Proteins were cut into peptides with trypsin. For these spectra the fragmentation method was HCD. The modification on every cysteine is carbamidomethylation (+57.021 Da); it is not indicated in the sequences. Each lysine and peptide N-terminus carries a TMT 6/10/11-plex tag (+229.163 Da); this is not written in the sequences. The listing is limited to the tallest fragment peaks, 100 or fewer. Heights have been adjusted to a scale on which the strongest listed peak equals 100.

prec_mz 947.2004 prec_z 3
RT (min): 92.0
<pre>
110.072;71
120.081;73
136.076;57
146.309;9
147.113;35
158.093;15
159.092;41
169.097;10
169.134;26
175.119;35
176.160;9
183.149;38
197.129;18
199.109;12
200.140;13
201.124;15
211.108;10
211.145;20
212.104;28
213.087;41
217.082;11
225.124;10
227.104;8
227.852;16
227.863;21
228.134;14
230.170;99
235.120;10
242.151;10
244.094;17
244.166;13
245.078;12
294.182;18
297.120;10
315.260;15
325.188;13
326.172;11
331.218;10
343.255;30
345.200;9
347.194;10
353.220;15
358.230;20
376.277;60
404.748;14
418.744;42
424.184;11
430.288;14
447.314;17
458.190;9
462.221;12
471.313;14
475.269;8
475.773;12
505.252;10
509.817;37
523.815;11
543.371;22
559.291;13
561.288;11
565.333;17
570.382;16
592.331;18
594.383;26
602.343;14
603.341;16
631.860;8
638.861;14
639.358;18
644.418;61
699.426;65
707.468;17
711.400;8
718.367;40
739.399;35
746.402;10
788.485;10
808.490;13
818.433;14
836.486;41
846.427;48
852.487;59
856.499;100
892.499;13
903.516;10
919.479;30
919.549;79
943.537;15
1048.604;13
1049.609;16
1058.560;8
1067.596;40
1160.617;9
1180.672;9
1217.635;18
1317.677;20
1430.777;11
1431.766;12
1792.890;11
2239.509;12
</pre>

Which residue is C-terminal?
Lysine, symbol K.

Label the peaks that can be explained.
120.081 = immonium F; 230.170 = tag ion; 325.188 = PNI internal; 326.172 = IPD internal; 331.218 = b1; 376.277 = y1; 424.184 = PDPN internal; 430.288 = b2; 447.314 = y2; 458.190 = NVDE internal; 543.371 = b3; 594.383 = y3; 644.418 = b4; 707.468 = y4; 856.499 = b6; 919.549 = y6; 1067.596 = b8; 1180.672 = b9

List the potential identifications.
TVITPDPNINVDEIGIPDIFAK
How sure: 99%
Alternative assignments: n/a

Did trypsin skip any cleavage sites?
It has none.

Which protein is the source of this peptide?
DNA-directed RNA polymerase I subunit RPA1 (RpI1, P91875), residues 425 to 446.

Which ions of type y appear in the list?
y1, y2, y3, y4 and y6.

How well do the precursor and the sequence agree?
The mass error is +0.3 ppm, as the calculated m/z is 947.2001.